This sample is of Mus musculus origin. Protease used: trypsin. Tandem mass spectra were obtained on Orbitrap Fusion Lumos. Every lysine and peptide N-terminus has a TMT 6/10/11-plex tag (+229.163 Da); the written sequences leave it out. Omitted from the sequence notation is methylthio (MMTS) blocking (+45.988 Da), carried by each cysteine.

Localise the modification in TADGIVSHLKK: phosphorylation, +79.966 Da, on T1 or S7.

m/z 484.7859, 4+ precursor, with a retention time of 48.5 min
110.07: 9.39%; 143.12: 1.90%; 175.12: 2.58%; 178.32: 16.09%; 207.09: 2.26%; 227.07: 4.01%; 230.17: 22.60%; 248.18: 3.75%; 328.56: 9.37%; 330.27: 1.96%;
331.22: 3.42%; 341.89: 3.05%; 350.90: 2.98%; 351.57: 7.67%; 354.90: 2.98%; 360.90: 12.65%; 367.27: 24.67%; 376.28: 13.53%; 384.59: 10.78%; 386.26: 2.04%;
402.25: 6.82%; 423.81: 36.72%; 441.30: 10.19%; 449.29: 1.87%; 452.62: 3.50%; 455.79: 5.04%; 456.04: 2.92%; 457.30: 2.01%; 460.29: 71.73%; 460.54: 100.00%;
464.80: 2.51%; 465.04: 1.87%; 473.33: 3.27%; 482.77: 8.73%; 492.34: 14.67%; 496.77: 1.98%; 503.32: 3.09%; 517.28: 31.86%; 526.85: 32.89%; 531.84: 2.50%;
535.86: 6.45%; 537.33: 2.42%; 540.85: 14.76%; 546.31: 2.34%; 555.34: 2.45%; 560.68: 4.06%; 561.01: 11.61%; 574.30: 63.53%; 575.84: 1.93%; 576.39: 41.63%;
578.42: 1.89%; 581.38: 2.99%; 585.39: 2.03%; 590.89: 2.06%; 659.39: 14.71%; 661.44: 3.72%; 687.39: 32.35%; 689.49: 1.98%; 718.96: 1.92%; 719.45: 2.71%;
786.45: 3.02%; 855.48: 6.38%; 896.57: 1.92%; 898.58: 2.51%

Result: site S7, TADGIVS(+79.97)HLKK. Placement on S7 fits b3 at 517.28, b4 at 574.30 and b5 at 687.39; placement on T1 does not.

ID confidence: very strong
Fragment matches: 460.54 -> precursor-H3PO4++++ iso1; 460.29 -> precursor-H3PO4++++; 574.30 -> b4; 576.39 -> y6-H3PO4++; 423.81 -> y3++; 526.85 -> y5-H3PO4++; 687.39 -> b5; 517.28 -> b3; 367.27 -> y2++; 230.17 -> cleaved tag; 659.39 -> a5; 492.34 -> y4++; 376.28 -> y1; 110.07 -> Imm-H; 328.56 -> y4+++; 402.25 -> b2; 855.48 -> b7-H3PO4; 661.44 -> y8-H3PO4++; 331.22 -> b1; 786.45 -> b6; 719.45 -> y9-H3PO4++ iso1; 546.31 -> a4; 496.77 -> b8-H3PO4++; 575.84 -> y5++; 718.96 -> y9-H3PO4++